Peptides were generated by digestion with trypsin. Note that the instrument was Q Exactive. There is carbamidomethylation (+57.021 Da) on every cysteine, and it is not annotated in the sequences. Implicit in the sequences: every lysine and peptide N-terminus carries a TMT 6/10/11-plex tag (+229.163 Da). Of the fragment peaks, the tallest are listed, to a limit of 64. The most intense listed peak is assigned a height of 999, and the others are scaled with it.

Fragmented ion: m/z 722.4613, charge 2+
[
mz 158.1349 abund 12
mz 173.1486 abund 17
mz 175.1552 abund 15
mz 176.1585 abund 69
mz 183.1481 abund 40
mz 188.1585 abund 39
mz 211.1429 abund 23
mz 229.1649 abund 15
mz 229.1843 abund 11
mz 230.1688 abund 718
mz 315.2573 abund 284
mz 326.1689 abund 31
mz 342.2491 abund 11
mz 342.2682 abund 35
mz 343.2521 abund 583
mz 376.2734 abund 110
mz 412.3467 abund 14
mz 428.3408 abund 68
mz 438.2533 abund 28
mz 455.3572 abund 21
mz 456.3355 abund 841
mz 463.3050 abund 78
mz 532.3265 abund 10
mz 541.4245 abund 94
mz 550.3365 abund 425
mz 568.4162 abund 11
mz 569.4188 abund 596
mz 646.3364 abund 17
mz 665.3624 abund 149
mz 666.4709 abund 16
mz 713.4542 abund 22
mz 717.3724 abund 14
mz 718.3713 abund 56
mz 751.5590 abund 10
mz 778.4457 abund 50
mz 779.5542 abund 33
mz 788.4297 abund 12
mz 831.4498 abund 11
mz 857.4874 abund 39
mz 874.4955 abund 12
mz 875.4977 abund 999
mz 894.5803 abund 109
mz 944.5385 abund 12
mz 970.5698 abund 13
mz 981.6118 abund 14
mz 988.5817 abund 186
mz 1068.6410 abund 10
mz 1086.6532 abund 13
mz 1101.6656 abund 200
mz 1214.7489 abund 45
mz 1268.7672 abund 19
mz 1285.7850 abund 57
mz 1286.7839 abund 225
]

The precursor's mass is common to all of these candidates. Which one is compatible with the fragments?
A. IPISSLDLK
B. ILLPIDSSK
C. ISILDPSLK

Candidate B: ILLPIDSSK. Matching the b and y ions to the spectrum gives 4 for A, 17 for B and 4 for C.

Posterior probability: 0.99
What each peak is: 183.15 int. LP-CO, 211.14 int. LP, 230.17 intact tag, 315.26 a1, 326.17 int. PID, 343.25 b1, 376.27 y1, 428.34 a2, 438.25 y6++, 456.34 b2, 463.31 y2, 532.33 y3-H2O, 541.42 a3, 550.34 y3, 569.42 b3, 665.36 y4, 666.47 b4, 713.45 p-H2O++, 751.56 a5, 778.45 y5, 779.55 b5, 857.49 y6-H2O, 875.50 y6, 894.58 b6, 970.57 y7-H2O, 981.61 b7, 988.58 y7, 1068.64 b8, 1101.67 y8